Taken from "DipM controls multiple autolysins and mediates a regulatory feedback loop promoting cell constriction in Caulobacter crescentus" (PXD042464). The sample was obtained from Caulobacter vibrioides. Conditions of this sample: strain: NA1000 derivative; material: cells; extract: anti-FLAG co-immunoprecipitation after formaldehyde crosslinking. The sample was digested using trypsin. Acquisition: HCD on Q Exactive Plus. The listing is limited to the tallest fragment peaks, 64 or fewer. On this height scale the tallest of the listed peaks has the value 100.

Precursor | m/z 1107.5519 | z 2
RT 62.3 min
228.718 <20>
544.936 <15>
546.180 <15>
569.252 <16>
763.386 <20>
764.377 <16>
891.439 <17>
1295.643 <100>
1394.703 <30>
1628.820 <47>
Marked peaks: 569.252 b6-NH3, 763.386 y8, 891.439 y9, 1295.643 y13, 1394.703 y14, 1628.820 y16
Best candidate: ADLTNASFVGAYLQGANFAGAR
Confidence: 0.60
Not ruled out: none in contention
Measured neutral mass: 2213.089 Da